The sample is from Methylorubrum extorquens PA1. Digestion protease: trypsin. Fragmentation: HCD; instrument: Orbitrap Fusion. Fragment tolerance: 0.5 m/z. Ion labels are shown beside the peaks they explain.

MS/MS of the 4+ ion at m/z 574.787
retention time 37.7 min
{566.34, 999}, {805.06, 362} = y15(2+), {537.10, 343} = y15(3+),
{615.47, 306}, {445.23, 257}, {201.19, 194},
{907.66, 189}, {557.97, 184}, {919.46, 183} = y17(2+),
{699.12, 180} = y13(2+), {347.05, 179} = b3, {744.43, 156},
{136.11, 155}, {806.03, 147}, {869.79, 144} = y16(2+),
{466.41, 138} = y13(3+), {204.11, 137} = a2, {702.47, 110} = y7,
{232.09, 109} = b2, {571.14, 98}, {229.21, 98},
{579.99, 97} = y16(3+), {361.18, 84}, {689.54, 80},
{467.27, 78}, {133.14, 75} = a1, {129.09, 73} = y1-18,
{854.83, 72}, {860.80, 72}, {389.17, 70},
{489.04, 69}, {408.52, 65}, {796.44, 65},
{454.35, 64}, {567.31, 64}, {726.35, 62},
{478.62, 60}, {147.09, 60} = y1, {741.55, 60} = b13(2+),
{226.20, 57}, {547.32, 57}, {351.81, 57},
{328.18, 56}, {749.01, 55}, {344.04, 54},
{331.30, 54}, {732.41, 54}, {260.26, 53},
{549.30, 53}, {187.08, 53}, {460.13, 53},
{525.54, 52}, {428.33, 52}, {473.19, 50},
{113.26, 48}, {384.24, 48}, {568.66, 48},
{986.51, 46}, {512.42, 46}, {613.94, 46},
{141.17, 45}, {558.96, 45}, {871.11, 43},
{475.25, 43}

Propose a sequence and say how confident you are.
  C[+57.0215]ADIVEPDARQPELPKGSADK (confident, 99%)

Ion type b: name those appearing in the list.
b2, b3 and b13.

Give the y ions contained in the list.
y1, y7, y13, y15, y16 and y17.

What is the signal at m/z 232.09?
That's b2 at m/z 232.09, in other words the first 2 residues (CA), charge 1+.